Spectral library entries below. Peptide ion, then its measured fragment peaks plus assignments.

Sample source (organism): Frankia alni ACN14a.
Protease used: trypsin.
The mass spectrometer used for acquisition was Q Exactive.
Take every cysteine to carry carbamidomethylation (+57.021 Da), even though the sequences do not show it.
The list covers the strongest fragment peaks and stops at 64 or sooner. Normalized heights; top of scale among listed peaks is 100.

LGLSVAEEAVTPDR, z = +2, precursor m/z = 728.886
- 136.076, 2
- 143.118, 5 <a2+>
- 159.113, 5 <internal SV-CO>
- 171.113, 15 <b2+>
- 173.128, 2 <internal LS-CO>
- 175.119, 25 <y1+>
- 187.108, 5 <internal SV>
- 201.088, 4 <internal AE>
- 201.123, 7 <internal LS>
- 213.160, 2
- 225.159, 3
- 239.176, 3
- 240.134, 10 <internal GLS-H2O>
- 258.145, 12 <internal GLS>
- 282.181, 7 <internal LSV-H2O>
- 284.197, 7 <b3+>
- 294.181, 4
- 297.154, 2
- 300.194, 2 <internal LSV>
- 308.197, 2
- 311.171, 2
- 311.208, 3
- 326.207, 3
- 327.238, 2
- 330.130, 2 <internal AEE>
- 338.244, 4
- 339.203, 27
- 343.234, 2 <a4+>
- 353.218, 16 <b4-H2O+>
- 357.214, 6 <internal GLSV>
- 369.178, 2
- 370.173, 7 <y3-NH3+>
- 371.230, 9 <b4+>
- 382.243, 2
- 387.198, 25 <y3+>
- 401.165, 2 <internal AEEA>
- 407.265, 4
- 410.239, 11
- 424.296, 5
- 425.278, 4
- 428.248, 2
- 442.308, 5
- 444.218, 3
- 452.288, 4 <b5-H2O+>
- 470.297, 2 <b5+>
- 471.220, 3 <y4-NH3+>
- 488.247, 29 <y4+>
- 498.222, 2
- 523.326, 2 <b6-H2O+>
- 539.280, 2
- 587.316, 17 <y5+>
- 658.352, 29 <y6+>
- 668.323, 2
- 769.387, 2 <y7-H2O+>
- 787.394, 31 <y7+>
- 898.435, 4 <y8-H2O+>
- 916.437, 43 <y8+>
- 969.467, 2 <y9-H2O+>
- 987.474, 100 <y9+>
- 1086.543, 29 <y10+>
- 1155.574, 2 <y11-H2O+>
- 1173.575, 37 <y11+>
- 1286.651, 2 <y12+>
- 1343.677, 4 <y13+>
Conf.: 99%

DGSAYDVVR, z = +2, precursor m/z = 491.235
- 70.066, 47
- 72.082, 40 <imm V>
- 74.061, 12
- 84.045, 12
- 84.082, 13
- 86.072, 9
- 86.097, 100
- 87.080, 13
- 88.040, 17 <a1+>
- 91.058, 11
- 101.072, 12
- 102.055, 11
- 104.053, 16
- 110.072, 26
- 112.087, 12 <imm R-NH3>
- 113.072, 9
- 115.087, 8
- 120.081, 44
- 129.066, 8
- 129.103, 26
- 130.066, 9
- 130.086, 10
- 131.081, 16
- 133.043, 20
- 136.076, 27 <imm Y>
- 141.066, 14
- 145.061, 16 <a2+>
- 147.113, 11
- 157.134, 15
- 158.092, 7 <y1-NH3+>
- 159.077, 32
- 159.093, 8
- 169.134, 18
- 170.060, 10
- 173.056, 35 <b2+>
- 173.130, 9
- 175.119, 67 <y1+>
- 185.129, 10
- 187.071, 8
- 214.082, 8
- 238.083, 11
- 242.077, 40 <b3-H2O+>
- 246.156, 8
- 260.088, 22 <b3+>
- 266.077, 25
- 267.110, 8
- 274.187, 22 <y2+>
- 291.672, 14
- 293.114, 14
- 313.115, 13 <b4-H2O+>
- 373.256, 28 <y3+>
- 389.215, 8
- 405.660, 15
- 439.695, 10
- 485.283, 7
- 488.283, 45 <y4+>
- 565.302, 9
- 582.334, 11
- 602.327, 16
- 636.336, 13
- 639.357, 10
- 651.347, 64 <y5+>
- 696.377, 28
- 722.384, 32 <y6+>
Conf.: 99%

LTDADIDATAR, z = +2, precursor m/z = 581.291
- 84.045, 2
- 84.081, 4
- 86.097, 100 <imm L/I>
- 110.072, 6
- 120.081, 1
- 125.108, 6
- 129.102, 9
- 142.123, 24
- 145.097, 2
- 147.112, 3
- 152.107, 14
- 158.092, 3 <y1-NH3+>
- 159.076, 6 <internal DA-CO>
- 159.091, 4
- 169.134, 10
- 170.060, 2
- 171.077, 3
- 175.119, 18 <y1+>
- 185.127, 4
- 187.072, 5 <internal DA>
- 187.144, 64 <a2+>
- 189.087, 5 <internal TD-CO>
- 197.128, 11 <b2-H2O+>
- 199.071, 2 <internal TD-H2O>
- 201.123, 3
- 215.139, 43 <b2+>
- 217.082, 16 <internal TD>
- 226.119, 3
- 229.115, 2
- 230.112, 2
- 237.124, 3
- 243.135, 4
- 246.155, 4 <y2+>
- 270.108, 2 <internal TDA-H2O>
- 288.119, 6 <internal TDA>
- 300.157, 2 <internal ADI>
- 302.099, 8 <internal DAD>
- 312.155, 16 <b3-H2O+>
- 317.194, 2
- 330.166, 16 <b3+>
- 347.203, 6 <y3+>
- 373.208, 2 <a4+>
- 385.134, 3
- 401.204, 4 <b4+>
- 403.146, 8 <internal TDAD>
- 415.182, 2 <internal DADI>
- 418.240, 38 <y4+>
- 450.232, 2
- 498.219, 4 <b5-H2O+>
- 516.232, 6 <b5+>
- 533.268, 41 <y5+>
- 549.325, 15
- 646.352, 39 <y6+>
- 761.379, 45 <y7+>
- 789.376, 2
- 832.416, 38 <y8+>
- 899.459, 3
- 918.413, 6
- 929.433, 3 <y9-H2O+>
- 930.418, 3 <y9-NH3+>
- 947.443, 85 <y9+>
- 1030.477, 5 <y10-H2O+>
- 1048.490, 26 <y10+>
- 1058.480, 6
Conf.: 99%

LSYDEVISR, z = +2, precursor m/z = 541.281
- 84.045, 4 <imm E-H2O>
- 86.097, 100 <imm L/I>
- 104.053, 5
- 120.081, 3
- 125.107, 5
- 128.107, 4
- 129.102, 3
- 133.043, 8
- 133.061, 4
- 136.076, 69 <imm Y>
- 141.102, 7
- 155.081, 11
- 155.118, 7
- 169.097, 8
- 173.129, 75 <a2+>
- 175.119, 19 <y1+>
- 183.113, 3 <b2-H2O+>
- 183.149, 4
- 201.123, 32 <b2+>
- 215.361, 3
- 223.108, 13 <internal SY-CO>
- 233.092, 3 <internal SY-H2O>
- 244.092, 3
- 245.076, 5 <internal DE>
- 245.124, 3 <y2-NH3+>
- 251.103, 8 <internal SY>
- 254.150, 5
- 256.130, 5
- 262.151, 11 <y2+>
- 279.098, 10 <internal YD>
- 288.204, 7
- 309.155, 3
- 322.186, 8
- 327.166, 3
- 344.145, 4 <internal DEV>
- 344.193, 5
- 346.176, 3 <b3-H2O+>
- 366.128, 3 <internal SYD>
- 375.235, 20 <y3+>
- 408.139, 6 <internal YDE>
- 435.271, 3
- 455.225, 6
- 474.304, 20 <y4+>
- 477.761, 5
- 479.212, 3 <b4+>
- 484.263, 8
- 514.299, 6
- 585.334, 4 <y5-H2O+>
- 603.346, 41 <y5+>
- 611.837, 3
- 637.332, 4
- 643.350, 6
- 714.378, 10
- 717.365, 3
- 718.373, 49 <y6+>
- 734.396, 8
- 837.437, 4
- 870.464, 7
- 881.436, 52 <y7+>
- 894.424, 5
- 950.456, 5 <y8-H2O+>
- 965.453, 3
- 968.469, 42 <y8+>
- 978.450, 3
Conf.: 99%

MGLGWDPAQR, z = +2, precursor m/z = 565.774
- 84.045, 2 <imm Q-NH3>
- 84.081, 2
- 86.097, 42 <imm L/I>
- 101.072, 8 <imm Q>
- 104.053, 22 <imm M>
- 117.066, 3
- 120.081, 3
- 129.103, 3
- 130.065, 2
- 143.118, 7 <internal GL-CO>
- 145.061, 5
- 159.092, 8 <imm W>
- 161.075, 4 <a2+>
- 162.088, 2
- 171.113, 6 <internal GL>
- 175.119, 14 <y1+>
- 183.150, 2
- 186.088, 2
- 189.069, 32 <b2+>
- 216.113, 2 <internal GW-CO>
- 219.150, 2
- 228.135, 3 <internal GLG>
- 242.150, 5
- 243.132, 2
- 244.108, 4 <internal GW>
- 246.092, 2
- 273.119, 2
- 286.153, 3 <y2-NH3+>
- 289.182, 2
- 297.156, 2 <internal PAQ>
- 302.114, 2 <internal WD>
- 302.154, 7 <b3+>
- 344.219, 3
- 359.136, 2 <internal GWD>
- 359.175, 2 <b4+>
- 378.178, 2 <y6-NH3++>
- 397.209, 2
- 454.242, 5 <y4-NH3+>
- 471.268, 100 <y4+>
- 478.772, 2
- 487.284, 9
- 517.258, 3
- 552.801, 3
- 577.358, 3
- 586.295, 15 <y5+>
- 587.284, 3
- 596.320, 4
- 646.843, 7
- 659.265, 3
- 702.355, 3
- 711.364, 5
- 712.359, 2
- 762.882, 2
- 763.386, 2
- 766.361, 2
- 767.376, 2
- 772.374, 9 <y6+>
- 790.454, 4
- 829.395, 36 <y7+>
- 879.446, 2
- 889.526, 5
- 942.483, 4 <y8+>
- 956.534, 2
- 999.502, 10 <y9+>
Conf.: 99%

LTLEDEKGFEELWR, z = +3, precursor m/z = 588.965
- 125.107, 8
- 129.102, 67
- 130.065, 11
- 132.081, 11
- 136.076, 6
- 142.123, 33
- 143.045, 13
- 152.108, 15
- 159.091, 9 <imm W>
- 169.134, 19
- 175.119, 32 <y1+>
- 185.165, 8
- 187.087, 9
- 187.144, 80 <a2+>
- 197.128, 34 <b2-H2O+>
- 200.139, 11
- 213.161, 8
- 215.139, 60 <b2+>
- 227.102, 6
- 230.113, 6
- 240.134, 18
- 243.133, 15 <internal LE>
- 245.077, 12 <internal ED>
- 245.127, 7
- 246.127, 7
- 274.119, 44
- 284.103, 13
- 288.203, 16
- 302.114, 18
- 310.213, 18 <b3-H2O+>
- 358.160, 8 <internal LED>
- 361.198, 14 <y2+>
- 373.209, 59
- 409.280, 7
- 442.261, 8
- 459.207, 6 <internal TLED>
- 474.282, 17 <y3+>
- 507.776, 6
- 532.779, 22 <y8++>
- 551.295, 33
- 597.302, 21 <y9++>
- 603.325, 20 <y4+>
- 606.809, 8
- 609.343, 6
- 615.818, 38
- 654.814, 21 <y10++>
- 672.359, 43
- 710.330, 21 <y11-H2O++>
- 719.335, 27 <y11++>
- 721.892, 22
- 730.417, 16
- 732.367, 22 <y5+>
- 767.412, 10
- 775.879, 39 <y12++>
- 826.401, 29 <y13++>
- 866.473, 6
- 874.468, 18
- 879.438, 21 <y6+>
- 908.566, 8
- 936.458, 100 <y7+>
- 1064.553, 23 <y8+>
- 1193.588, 9 <y9+>
- 1308.625, 12 <y10+>
- 1437.663, 7 <y11+>
Conf.: 99%